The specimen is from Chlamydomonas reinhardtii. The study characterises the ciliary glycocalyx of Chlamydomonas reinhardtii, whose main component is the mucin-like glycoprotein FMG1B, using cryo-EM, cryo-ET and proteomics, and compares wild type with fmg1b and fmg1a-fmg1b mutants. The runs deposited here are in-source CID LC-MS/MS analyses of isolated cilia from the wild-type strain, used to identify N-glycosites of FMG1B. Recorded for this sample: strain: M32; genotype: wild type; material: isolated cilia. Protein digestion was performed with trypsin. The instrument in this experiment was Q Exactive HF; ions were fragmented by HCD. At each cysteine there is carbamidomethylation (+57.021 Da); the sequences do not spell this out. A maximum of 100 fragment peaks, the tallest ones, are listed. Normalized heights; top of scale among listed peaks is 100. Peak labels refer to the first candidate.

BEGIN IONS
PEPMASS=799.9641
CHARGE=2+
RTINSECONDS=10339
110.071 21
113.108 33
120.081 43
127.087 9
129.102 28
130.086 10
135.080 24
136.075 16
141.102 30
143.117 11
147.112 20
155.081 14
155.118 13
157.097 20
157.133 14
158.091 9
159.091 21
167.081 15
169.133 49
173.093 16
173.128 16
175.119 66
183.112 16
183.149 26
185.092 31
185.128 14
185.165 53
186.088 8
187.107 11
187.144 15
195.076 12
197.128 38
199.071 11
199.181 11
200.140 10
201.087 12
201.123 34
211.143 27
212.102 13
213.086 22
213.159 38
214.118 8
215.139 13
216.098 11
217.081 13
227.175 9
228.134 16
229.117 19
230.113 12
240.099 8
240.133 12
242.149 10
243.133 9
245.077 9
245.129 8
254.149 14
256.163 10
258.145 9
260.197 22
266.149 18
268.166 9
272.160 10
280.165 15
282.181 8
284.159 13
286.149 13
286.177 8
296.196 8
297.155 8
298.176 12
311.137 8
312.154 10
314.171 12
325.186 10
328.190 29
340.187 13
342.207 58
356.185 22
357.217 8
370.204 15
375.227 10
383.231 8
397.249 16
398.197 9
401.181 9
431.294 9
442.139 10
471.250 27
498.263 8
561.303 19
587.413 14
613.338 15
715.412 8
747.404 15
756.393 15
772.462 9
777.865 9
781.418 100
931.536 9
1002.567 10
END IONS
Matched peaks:
* 129.102 = y1-H2O
* 130.086 = y1-NH3
* 147.112 = y1
* 159.091 = imm W
* 185.165 = a2
* 213.159 = b2
* 260.197 = y2
* 282.181 = b3-H2O
* 357.217 = y3-H2O
* 375.227 = y3
* 397.249 = b4
* 561.303 = y4
* 747.404 = y6
* 931.536 = y8
* 1002.567 = y9
Best candidate: VLSPVTALASVWDLK
Estimated confidence: 0.90
Modified residues: none
Mass error: +3.6 ppm
Intensity explained: 16%
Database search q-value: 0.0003
Peptide ends: one end was not made by the enzyme